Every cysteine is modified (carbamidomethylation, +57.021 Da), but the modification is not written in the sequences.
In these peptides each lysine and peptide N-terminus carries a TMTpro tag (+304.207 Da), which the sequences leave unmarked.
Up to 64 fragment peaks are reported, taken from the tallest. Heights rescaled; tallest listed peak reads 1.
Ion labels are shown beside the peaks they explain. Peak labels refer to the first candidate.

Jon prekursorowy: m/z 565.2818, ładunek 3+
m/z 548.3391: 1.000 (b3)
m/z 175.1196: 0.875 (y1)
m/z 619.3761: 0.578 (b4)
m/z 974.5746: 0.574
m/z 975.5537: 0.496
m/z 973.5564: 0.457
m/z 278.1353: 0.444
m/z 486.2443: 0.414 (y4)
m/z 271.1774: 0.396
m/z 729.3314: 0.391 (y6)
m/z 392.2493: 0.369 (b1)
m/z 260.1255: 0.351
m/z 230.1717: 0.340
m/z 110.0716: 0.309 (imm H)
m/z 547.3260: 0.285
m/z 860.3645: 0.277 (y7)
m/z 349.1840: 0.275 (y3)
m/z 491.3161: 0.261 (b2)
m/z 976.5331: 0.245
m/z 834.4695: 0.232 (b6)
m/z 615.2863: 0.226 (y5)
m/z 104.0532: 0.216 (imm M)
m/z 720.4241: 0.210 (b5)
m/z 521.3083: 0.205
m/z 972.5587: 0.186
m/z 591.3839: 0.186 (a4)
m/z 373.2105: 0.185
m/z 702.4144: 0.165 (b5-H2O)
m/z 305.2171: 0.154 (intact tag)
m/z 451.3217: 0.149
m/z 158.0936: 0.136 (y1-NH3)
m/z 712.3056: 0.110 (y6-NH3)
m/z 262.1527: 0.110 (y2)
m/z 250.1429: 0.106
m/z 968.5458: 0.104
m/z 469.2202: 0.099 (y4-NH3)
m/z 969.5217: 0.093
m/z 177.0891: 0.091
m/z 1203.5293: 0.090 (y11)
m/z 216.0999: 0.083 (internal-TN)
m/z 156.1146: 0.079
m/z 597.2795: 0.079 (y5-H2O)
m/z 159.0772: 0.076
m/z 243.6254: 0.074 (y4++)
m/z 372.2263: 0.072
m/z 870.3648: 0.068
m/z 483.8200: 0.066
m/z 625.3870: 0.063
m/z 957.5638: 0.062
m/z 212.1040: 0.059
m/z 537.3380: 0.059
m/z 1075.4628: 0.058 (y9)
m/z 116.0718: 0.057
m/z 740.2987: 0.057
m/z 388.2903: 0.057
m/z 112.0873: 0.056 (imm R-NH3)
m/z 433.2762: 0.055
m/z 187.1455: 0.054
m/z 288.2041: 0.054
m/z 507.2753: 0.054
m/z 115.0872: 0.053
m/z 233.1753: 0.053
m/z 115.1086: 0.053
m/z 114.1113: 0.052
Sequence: SVGATNMNEHSSR [99%]
PTMs: only the fixed ones
Calculated mass: 1692.8174 Da
Error: +3.6 ppm
Share of listed intensity explained: 54%
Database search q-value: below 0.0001
Neutral mass: 1692.824 Da
Residues whose order the peaks leave open: none

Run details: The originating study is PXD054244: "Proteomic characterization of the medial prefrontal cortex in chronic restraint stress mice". Source organism: Mus musculus. Conditions of this sample: material: medial prefrontal cortex. Protein digestion was performed with trypsin. Measured on Orbitrap Fusion Lumos.